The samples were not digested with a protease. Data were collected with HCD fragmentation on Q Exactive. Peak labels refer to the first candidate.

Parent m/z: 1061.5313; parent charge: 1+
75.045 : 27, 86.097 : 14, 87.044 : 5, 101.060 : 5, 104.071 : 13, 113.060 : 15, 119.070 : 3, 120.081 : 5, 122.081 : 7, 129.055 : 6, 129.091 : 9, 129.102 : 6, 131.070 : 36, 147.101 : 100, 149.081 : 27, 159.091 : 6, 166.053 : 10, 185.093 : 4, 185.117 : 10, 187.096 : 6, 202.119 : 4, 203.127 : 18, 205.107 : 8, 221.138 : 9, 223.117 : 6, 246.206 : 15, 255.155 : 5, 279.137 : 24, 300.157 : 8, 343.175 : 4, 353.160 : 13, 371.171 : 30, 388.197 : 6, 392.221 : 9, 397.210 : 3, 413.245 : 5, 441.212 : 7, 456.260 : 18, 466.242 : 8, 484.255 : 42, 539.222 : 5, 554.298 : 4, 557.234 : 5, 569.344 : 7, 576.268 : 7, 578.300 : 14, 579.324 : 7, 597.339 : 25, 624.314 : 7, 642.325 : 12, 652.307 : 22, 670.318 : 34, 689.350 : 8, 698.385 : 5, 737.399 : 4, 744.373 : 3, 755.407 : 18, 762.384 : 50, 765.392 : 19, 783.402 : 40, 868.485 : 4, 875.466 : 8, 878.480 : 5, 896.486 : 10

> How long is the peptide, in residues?
Peptide length = 9 residues.

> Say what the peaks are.
166.05 → y1 +M[Oxidation]
279.14 → y2 +L
392.22 → y3 +I
578.30 → y4 +W
762.38 → y6 +PS
875.47 → y7 +L
300.16 → b3 +GEL
397.21 → b4 +P
670.32 → b6 +SW
783.40 → b7 +I
896.49 → b8 +L
698.39 → y6-CH4SO
744.37 → y6-H2O
652.31 → b6-H2O
765.39 → b7-H2O
878.48 → b8-H2O
642.33 → a6
755.41 → a7
353.16 → internal-PSW-H2O
371.17 → internal-PSW
484.26 → internal-LPSW
597.34 → internal-PSWIL
86.10 → immonium L/I
159.09 → immonium W

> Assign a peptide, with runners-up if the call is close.
GELPSWILM[Oxidation] (confidence 99%)

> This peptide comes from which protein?
ATP synthase F(0) complex subunit f, mitochondrial (ATP5MF, P56134), residues 24 to 32.

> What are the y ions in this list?
y1, y2, y3, y4, y6 and y7.

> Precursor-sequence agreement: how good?
Calculation gives m/z 1061.5336, hence an error of -2.2 ppm.

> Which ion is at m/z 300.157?
The peak at m/z 300.157 is the ion b3, which here means the first 3 residues (GEL), charge 1+.